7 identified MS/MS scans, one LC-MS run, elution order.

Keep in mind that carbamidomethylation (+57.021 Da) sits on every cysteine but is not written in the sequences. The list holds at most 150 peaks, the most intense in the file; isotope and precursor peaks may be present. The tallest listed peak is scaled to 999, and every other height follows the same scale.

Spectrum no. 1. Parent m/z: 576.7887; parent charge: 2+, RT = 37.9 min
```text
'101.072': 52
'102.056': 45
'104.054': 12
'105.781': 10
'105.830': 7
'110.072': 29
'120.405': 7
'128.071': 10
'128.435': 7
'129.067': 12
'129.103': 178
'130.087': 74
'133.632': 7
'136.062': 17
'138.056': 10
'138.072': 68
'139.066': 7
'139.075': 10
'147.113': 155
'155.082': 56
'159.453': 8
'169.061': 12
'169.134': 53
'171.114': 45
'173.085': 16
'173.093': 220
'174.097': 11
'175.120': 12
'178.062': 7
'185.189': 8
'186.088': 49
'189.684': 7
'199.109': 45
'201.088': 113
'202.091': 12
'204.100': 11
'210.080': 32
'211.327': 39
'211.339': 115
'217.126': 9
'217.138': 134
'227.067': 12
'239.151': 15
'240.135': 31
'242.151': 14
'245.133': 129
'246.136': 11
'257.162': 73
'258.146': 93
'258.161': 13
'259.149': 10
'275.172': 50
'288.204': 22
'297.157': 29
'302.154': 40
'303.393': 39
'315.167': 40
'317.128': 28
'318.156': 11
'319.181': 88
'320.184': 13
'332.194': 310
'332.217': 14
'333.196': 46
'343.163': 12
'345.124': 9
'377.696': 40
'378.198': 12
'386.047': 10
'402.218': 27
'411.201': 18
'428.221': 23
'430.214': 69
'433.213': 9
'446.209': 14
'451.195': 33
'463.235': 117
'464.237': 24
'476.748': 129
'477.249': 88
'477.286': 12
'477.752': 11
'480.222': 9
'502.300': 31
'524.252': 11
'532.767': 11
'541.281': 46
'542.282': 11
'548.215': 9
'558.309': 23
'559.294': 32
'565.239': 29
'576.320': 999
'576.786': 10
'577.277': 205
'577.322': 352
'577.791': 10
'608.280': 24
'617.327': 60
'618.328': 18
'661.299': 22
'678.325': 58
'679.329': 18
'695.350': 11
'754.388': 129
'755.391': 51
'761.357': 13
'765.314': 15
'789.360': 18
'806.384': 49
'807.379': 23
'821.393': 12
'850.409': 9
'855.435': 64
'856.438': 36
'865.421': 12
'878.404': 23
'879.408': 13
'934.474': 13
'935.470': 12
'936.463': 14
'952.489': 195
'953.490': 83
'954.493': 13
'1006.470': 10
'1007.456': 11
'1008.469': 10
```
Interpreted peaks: 147.113 = y(1) +K, 275.172 = y(2) +Q, 502.300 = y(4) +NL, 617.327 = y(5) +D, 754.388 = y(6) +H, 377.696 = y(6)(2+), 855.435 = y(7) +T, 428.221 = y(7)(2+), 952.489 = y(8) +P, 476.748 = y(8)(2+), 201.088 = b(2) +AE, 765.314 = b(7), 878.404 = b(8) +L, 1006.470 = b(9) +Q, 129.103 = y(1)-H2O, 130.087 = y(1)-NH3, 257.162 = y(2)-H2O, 258.146 = y(2)-NH3, 934.474 = y(8)-H2O, 173.093 = a(2), 850.409 = a(8), 576.786 = parent(2+), 343.163 = internal DNL, 451.195 = internal PTHD, 480.222 = internal HDNL, 565.239 = internal PTHDN, 678.325 = internal PTHDNL, 101.072 = imm(Q), 102.056 = imm(E), 110.072 = imm(H), 174.097 = a(2)+i, 202.091 = b(2)+i, 259.149 = y(2)-NH3+i, 378.198 = y(6)(2+)+i, 477.249 = y(8)(2+)+i, 477.752 = y(8)(2+)+2i, 618.328 = y(5)+i, 679.329 = internal PTHDNL+i, 755.391 = y(6)+i, 856.438 = y(7)+i, 879.408 = b(8)+i, 935.470 = y(8)-H2O+i, 953.490 = y(8)+i, 954.493 = y(8)+2i
Best match: AEPTHDNLQK
Match confidence: high, 99%
PTMs: none
Elemental formula: C48H77N15O18
Explained intensity: 37%
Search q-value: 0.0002
Stretches of unproven order: A1-E2

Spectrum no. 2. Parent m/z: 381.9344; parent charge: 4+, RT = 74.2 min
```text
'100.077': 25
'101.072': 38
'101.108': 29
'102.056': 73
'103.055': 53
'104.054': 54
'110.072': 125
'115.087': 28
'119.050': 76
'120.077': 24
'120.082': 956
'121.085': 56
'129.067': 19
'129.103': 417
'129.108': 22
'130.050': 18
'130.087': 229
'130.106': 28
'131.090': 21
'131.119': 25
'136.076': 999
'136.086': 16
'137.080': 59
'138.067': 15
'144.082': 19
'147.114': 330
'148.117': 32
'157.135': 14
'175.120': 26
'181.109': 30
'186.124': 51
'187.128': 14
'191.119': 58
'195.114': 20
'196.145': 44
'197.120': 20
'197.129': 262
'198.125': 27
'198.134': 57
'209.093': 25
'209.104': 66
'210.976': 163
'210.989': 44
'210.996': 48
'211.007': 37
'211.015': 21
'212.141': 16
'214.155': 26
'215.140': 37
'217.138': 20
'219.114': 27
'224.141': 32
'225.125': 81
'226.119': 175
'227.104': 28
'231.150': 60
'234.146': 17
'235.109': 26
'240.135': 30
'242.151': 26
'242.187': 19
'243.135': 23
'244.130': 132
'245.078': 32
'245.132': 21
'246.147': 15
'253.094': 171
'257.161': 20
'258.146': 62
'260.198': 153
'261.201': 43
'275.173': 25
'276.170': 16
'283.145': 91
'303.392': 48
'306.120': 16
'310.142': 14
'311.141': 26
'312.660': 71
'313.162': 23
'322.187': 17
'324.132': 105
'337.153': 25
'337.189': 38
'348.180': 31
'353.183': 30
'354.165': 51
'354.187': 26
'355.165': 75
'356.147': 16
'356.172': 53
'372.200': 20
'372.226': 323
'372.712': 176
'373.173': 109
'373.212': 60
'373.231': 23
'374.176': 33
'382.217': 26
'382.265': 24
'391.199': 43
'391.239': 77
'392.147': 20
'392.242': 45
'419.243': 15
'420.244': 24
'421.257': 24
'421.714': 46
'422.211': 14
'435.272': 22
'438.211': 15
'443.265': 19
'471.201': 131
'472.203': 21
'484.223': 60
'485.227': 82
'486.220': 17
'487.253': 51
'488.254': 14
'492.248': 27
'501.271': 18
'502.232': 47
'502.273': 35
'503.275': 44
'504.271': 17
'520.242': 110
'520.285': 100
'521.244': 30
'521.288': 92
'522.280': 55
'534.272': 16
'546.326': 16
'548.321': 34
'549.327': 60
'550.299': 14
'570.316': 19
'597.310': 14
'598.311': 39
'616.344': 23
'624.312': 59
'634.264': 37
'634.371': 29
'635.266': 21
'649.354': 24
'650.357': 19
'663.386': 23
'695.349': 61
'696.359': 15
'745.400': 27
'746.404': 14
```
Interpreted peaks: 147.114 = y(1) +K, 275.173 = y(2) +Q, 372.226 = y(3) +P, 487.253 = y(4) +D, 624.312 = y(5) +H, 312.660 = y(5)(2+), 695.349 = y(6) +A, 348.180 = y(6)(2+), 421.714 = y(7)(2+) +F, 244.130 = b(2) +KD, 373.173 = b(3) +E, 520.242 = b(4) +F, 129.103 = y(1)-H2O, 130.087 = y(1)-NH3, 257.161 = y(2)-H2O, 258.146 = y(2)-NH3, 226.119 = b(2)-H2O, 227.104 = b(2)-NH3, 355.165 = b(3)-H2O, 356.147 = b(3)-NH3, 502.232 = b(4)-H2O, 101.108 = a(1), 492.248 = a(4), 181.109 = internal AH-CO, 191.119 = internal FA-CO, 209.104 = internal AH, 219.114 = internal FA, 245.078 = internal DE, 253.094 = internal HD, 283.145 = internal FY-CO, 311.141 = internal FY, 324.132 = internal AHD, 356.172 = internal FAH, 392.147 = internal DEF, 471.201 = internal FAHD, 101.072 = imm(Q), 102.056 = imm(E), 110.072 = imm(H), 120.082 = imm(F), 136.076 = imm(Y), 121.085 = imm(F)+i, 131.090 = y(1)-NH3+i, 137.080 = imm(Y)+i, 148.117 = y(1)+i, 245.132 = b(2)+i, 313.162 = y(5)(2+)+i, 374.176 = b(3)+i, 422.211 = y(7)(2+)+i, 472.203 = internal FAHD+i, 488.254 = y(4)+i, 521.244 = b(4)+i, 696.359 = y(6)+i
Best match: KDEFYFAHDPQK
Match confidence: high, 99%
PTMs: none
Elemental formula: C71H97N17O21
Explained intensity: 61%
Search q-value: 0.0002
Stretches of unproven order: K1-D2

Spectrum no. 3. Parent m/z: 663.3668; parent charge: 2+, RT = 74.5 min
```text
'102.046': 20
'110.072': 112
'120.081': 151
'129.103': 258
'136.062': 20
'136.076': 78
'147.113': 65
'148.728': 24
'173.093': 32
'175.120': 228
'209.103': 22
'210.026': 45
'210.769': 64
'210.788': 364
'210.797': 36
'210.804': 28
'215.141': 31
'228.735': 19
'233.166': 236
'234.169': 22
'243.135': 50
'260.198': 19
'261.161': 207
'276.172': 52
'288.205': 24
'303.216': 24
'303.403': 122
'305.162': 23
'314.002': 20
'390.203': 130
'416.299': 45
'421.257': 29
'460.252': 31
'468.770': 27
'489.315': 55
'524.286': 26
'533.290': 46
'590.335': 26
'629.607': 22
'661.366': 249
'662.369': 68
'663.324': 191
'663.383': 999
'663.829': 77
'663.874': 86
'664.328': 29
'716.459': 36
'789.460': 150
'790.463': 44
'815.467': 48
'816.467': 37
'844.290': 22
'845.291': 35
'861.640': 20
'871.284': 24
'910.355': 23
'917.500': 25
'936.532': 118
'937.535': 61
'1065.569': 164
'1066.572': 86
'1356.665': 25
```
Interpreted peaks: 175.120 = y(1) +R, 303.216 = y(2) +K, 489.315 = y(4) +SV, 661.366 = y(6) +GD, 789.460 = y(7) +K, 936.532 = y(8) +F, 468.770 = y(8)(2+), 1065.569 = y(9) +E, 533.290 = y(9)(2+), 261.161 = b(2) +FL, 390.203 = b(3) +E, 460.252 = y(8)-NH3(2+), 524.286 = y(9)-H2O(2+), 233.166 = a(2), 215.141 = internal LE-CO, 243.135 = internal LE, 276.172 = internal FK, 120.081 = imm(F), 234.169 = a(2)+i, 662.369 = y(6)+i, 790.463 = y(7)+i, 937.535 = y(8)+i, 1066.572 = y(9)+i
Best match: FLEFKGDSVKR
Match confidence: high, 99%
PTMs: none
Elemental formula: C61H96N16O17
Explained intensity: 41%
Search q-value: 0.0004
Stretches of unproven order: F1-L2, G6-D7, S8-V9

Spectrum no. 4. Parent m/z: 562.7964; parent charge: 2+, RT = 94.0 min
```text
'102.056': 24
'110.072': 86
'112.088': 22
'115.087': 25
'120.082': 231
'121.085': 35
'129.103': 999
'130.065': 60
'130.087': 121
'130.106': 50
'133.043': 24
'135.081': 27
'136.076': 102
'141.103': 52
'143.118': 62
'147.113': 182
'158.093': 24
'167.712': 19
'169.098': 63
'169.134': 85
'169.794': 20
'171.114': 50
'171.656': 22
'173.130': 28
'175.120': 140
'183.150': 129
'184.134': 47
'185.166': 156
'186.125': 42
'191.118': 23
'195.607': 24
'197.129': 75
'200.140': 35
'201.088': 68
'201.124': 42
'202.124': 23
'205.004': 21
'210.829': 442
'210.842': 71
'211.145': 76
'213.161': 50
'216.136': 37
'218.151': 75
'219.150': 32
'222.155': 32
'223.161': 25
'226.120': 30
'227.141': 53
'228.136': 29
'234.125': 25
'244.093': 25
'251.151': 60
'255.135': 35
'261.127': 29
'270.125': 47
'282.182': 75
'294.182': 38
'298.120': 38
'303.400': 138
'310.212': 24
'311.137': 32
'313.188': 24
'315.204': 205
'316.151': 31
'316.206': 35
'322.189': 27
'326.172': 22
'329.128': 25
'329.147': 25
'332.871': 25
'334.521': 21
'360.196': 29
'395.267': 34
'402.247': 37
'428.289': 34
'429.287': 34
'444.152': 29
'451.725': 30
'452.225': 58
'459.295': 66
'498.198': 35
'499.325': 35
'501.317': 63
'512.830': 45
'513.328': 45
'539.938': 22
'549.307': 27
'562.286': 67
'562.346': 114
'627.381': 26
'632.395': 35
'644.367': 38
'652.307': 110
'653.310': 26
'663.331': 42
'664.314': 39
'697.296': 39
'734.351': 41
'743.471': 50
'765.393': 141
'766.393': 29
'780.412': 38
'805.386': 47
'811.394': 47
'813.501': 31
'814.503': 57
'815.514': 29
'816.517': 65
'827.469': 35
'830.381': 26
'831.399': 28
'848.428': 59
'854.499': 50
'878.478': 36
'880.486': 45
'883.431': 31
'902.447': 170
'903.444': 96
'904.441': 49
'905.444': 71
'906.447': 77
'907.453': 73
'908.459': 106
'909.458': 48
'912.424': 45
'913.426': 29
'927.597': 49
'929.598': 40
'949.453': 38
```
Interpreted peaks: 147.113 = y(1) +K, 218.151 = y(2) +A, 315.204 = y(3) +P, 428.289 = y(4) +L, 499.325 = y(5) +A, 627.381 = y(6) +Q, 827.469 = y(8) +AE, 298.120 = b(2) +[-17.0265]-QW, 498.198 = b(4) +AE, 697.296 = b(6) +QA, 129.103 = y(1)-H2O, 130.087 = y(1)-NH3, 200.140 = y(2)-H2O, 201.124 = y(2)-NH3, 270.125 = a(2), 102.056 = imm(E), 130.106 = y(1)-H2O+i, 316.206 = y(3)+i
Best match: [-17.0265]-QWAEQALPAK
Match confidence: fairly high, 90%
PTMs: cyclisation to pyroglutamate on the N-terminus
Elemental formula: C52H77N13O15
Explained intensity: 25%
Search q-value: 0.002
Stretches of unproven order: Q1-W2, A3-E4

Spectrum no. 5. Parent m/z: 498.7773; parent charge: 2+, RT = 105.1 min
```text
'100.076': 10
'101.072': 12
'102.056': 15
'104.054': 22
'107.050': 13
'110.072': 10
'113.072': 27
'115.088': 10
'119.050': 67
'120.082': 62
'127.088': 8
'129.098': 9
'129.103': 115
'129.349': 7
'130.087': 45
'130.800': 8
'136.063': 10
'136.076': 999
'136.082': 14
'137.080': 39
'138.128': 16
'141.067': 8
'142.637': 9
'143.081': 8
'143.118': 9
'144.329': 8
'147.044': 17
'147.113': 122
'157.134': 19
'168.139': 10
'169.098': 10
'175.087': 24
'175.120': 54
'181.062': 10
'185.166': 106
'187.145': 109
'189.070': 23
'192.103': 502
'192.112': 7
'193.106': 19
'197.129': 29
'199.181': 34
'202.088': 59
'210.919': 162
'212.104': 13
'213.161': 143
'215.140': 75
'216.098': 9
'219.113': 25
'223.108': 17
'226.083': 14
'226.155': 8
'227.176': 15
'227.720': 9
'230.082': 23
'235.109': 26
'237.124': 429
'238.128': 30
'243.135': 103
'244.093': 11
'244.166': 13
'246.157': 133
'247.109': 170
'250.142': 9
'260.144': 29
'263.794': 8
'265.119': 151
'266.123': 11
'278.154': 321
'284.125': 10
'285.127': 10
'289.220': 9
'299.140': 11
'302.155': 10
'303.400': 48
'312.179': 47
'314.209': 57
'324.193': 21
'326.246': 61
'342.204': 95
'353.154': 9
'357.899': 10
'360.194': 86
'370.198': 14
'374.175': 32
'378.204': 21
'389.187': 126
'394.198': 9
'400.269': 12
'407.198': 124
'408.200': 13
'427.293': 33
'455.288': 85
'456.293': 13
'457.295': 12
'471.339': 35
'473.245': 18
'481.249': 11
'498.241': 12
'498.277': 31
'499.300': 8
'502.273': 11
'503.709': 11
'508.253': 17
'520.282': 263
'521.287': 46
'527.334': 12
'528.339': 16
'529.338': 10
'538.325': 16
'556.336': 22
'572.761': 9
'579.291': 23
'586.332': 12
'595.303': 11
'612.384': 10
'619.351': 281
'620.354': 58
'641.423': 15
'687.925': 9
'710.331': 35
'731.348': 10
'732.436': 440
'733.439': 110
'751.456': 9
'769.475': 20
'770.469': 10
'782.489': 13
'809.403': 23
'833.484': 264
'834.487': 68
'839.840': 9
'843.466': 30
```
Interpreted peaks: 147.113 = y(1) +K, 278.154 = y(2) +M, 407.198 = y(3) +E, 520.282 = y(4) +L, 619.351 = y(5) +V, 732.436 = y(6) +L, 833.484 = y(7) +T, 265.119 = b(2) +YT, 378.204 = b(3) +L, 129.103 = y(1)-H2O, 130.087 = y(1)-NH3, 260.144 = y(2)-H2O, 389.187 = y(3)-H2O, 502.273 = y(4)-H2O, 247.109 = b(2)-H2O, 360.194 = b(3)-H2O, 237.124 = a(2), 185.166 = internal LV-CO, 187.145 = internal TL-CO, 197.129 = internal TL-H2O, 213.161 = internal LV, 215.140 = internal TL, 243.135 = internal LE, 314.209 = internal TLV, 324.193 = internal VLE-H2O, 326.246 = internal LVL, 342.204 = internal VLE, 374.175 = internal LEM, 427.293 = internal TLVL, 455.288 = internal LVLE, 473.245 = internal VLEM, 102.056 = imm(E), 104.054 = imm(M), 136.076 = imm(Y), 137.080 = imm(Y)+i, 238.128 = a(2)+i, 266.123 = b(2)+i, 408.200 = y(3)+i, 456.293 = internal LVLE+i, 521.287 = y(4)+i, 620.354 = y(5)+i, 733.439 = y(6)+i, 834.487 = y(7)+i
Best match: YTLVLEMK
Match confidence: high, 99%
PTMs: none
Elemental formula: C46H77N9O13S
Explained intensity: 70%
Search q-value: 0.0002
Stretches of unproven order: none

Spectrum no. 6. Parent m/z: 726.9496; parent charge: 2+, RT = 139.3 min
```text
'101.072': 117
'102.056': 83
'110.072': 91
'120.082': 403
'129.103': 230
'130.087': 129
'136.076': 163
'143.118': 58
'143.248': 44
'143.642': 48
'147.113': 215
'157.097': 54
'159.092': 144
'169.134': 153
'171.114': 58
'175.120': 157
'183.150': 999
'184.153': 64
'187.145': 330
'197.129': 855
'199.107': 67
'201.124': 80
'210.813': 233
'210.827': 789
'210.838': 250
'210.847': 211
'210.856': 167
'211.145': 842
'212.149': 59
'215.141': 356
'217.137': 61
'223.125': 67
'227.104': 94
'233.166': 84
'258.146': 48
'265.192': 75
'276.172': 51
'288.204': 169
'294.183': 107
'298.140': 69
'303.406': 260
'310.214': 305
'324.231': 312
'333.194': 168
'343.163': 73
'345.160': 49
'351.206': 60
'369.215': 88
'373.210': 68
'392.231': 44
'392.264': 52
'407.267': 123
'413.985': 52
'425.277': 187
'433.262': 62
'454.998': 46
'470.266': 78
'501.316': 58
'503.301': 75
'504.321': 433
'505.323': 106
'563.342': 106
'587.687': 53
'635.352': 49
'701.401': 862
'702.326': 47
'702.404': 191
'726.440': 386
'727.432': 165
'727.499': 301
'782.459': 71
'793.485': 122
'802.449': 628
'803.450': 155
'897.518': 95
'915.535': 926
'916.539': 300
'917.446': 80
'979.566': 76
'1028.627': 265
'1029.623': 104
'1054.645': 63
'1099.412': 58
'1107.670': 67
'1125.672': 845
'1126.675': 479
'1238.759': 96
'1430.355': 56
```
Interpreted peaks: 147.113 = y(1) +K, 333.194 = y(2) +W, 503.301 = y(4) +GL, 701.401 = y(6) +PT, 351.206 = y(6)(2+), 802.449 = y(7) +T, 915.535 = y(8) +L, 1028.627 = y(9) +I, 1125.672 = y(10) +P, 563.342 = y(10)(2+), 1238.759 = y(11) +L, 215.141 = b(2) +IT, 425.277 = b(4) +LP, 129.103 = y(1)-H2O, 130.087 = y(1)-NH3, 897.518 = y(8)-H2O, 1107.670 = y(10)-H2O, 197.129 = b(2)-H2O, 310.214 = b(3)-H2O, 407.267 = b(4)-H2O, 187.145 = a(2), 143.118 = internal GL-CO, 171.114 = internal GL, 183.150 = internal LP-CO, 199.107 = internal TP, 211.145 = internal LP, 324.231 = internal LPI, 369.215 = internal PTGL, 159.092 = imm(W), 184.153 = internal LP-CO+i, 212.149 = internal LP+i, 702.404 = y(6)+i, 803.450 = y(7)+i, 916.539 = y(8)+i, 1029.623 = y(9)+i, 1126.675 = y(10)+i
Best match: ITLPILTPTGLWK
Match confidence: high, 99%
PTMs: none
Elemental formula: C71H117N15O17
Explained intensity: 62%
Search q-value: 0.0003
Stretches of unproven order: I1-T2, P8-T9, G10-L11

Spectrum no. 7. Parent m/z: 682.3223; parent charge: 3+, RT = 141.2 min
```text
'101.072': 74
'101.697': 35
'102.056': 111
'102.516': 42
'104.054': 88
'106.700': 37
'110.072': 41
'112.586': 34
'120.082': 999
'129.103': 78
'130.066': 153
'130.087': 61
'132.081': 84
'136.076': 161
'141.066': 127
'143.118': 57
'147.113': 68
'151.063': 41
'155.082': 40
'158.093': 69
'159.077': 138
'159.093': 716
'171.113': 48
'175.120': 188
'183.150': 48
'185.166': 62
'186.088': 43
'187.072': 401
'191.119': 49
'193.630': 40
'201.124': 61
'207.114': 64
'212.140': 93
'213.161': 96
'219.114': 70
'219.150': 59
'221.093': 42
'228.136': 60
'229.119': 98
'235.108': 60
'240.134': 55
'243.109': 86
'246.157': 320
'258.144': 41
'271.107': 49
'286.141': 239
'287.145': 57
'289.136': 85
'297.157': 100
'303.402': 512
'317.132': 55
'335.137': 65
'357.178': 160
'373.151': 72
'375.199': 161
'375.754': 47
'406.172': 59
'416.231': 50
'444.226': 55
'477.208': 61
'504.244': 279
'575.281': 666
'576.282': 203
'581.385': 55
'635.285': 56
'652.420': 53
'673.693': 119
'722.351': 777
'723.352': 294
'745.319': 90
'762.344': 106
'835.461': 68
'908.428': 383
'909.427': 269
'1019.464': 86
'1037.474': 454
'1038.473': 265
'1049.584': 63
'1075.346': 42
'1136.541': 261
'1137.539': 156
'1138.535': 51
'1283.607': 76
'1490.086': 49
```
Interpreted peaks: 175.120 = y(1) +R, 246.157 = y(2) +A, 375.199 = y(3) +E, 504.244 = y(4) +E, 575.281 = y(5) +A, 722.351 = y(6) +F, 908.428 = y(7) +W, 1037.474 = y(8) +E, 1136.541 = y(9) +V, 1283.607 = y(10) +F, 187.072 = b(2) +GE, 286.141 = b(3) +V, 357.178 = b(4) +A, 762.344 = b(8), 158.093 = y(1)-NH3, 1019.464 = y(8)-H2O, 745.319 = b(8)-NH3, 159.077 = a(2), 258.144 = a(3), 143.118 = internal VA-CO, 171.113 = internal VA, 186.088 = internal NA, 191.119 = internal AF-CO, 201.124 = internal EV-CO, 207.114 = internal AY-CO, 219.114 = internal AF, 221.093 = internal YG, 229.119 = internal EV, 235.108 = internal AY, 243.109 = internal GNA, 335.137 = internal YGN, 406.172 = internal AYGN, 102.056 = imm(E), 120.082 = imm(F), 136.076 = imm(Y), 159.093 = imm(W), 287.145 = b(3)+i, 576.282 = y(5)+i, 723.352 = y(6)+i, 909.427 = y(7)+i, 1038.473 = y(8)+i, 1137.539 = y(9)+i, 1138.535 = y(9)+2i
Best match: GEVAYGNAFVEWFAEEAR
Match confidence: high, 99%
PTMs: none
Elemental formula: C94H129N23O29
Explained intensity: 74%
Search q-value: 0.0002
Stretches of unproven order: G1-E2, Y5-A8

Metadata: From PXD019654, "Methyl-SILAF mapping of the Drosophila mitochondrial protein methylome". In terms of species, the sample is from Drosophila melanogaster. Proteolysis: trypsin. Dissociation method: HCD.